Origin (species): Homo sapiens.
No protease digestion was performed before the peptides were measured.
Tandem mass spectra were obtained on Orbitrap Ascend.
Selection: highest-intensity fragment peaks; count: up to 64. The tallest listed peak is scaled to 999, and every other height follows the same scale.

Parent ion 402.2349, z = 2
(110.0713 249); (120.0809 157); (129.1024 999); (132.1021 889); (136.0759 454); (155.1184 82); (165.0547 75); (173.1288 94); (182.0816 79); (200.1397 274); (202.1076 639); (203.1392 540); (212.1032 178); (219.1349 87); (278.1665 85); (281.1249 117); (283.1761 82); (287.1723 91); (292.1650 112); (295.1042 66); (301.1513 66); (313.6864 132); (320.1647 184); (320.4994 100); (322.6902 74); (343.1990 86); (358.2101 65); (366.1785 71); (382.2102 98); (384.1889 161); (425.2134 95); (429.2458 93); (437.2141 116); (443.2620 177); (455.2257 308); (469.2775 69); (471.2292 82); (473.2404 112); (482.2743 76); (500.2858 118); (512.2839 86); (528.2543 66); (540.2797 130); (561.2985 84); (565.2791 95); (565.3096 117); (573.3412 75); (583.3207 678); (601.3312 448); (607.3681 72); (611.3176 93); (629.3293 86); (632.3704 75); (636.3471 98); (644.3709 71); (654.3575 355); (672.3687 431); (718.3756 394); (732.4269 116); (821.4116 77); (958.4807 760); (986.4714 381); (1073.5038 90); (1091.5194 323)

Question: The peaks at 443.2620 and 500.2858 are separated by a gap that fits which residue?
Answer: Gap 57.0238: glycine (G), residue mass 57.0215.

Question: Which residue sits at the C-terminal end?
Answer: Leucine or isoleucine, written L/I.

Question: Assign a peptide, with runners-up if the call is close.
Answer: AKSGVGTAL, very high

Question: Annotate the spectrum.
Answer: 132.1021 y1; 583.3207 b7-H2O; 203.1392 y2; 601.3312 b7; 672.3687 b8; 654.3575 b8-H2O; 200.1397 b2; 443.2620 b5; 500.2858 b6; 732.4269 y8; 292.1650 b7-H2O²⁺; 287.1723 b3; 343.1990 y4-H2O; 482.2743 b6-H2O; 644.3709 a8; 301.1513 SGVG internal

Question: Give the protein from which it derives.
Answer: Transferrin receptor protein 1 (TFRC, P02786), residues 417 to 425.

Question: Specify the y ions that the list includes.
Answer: y1, y2 and y8.

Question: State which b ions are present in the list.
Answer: b2, b3, b5, b6, b7 and b8.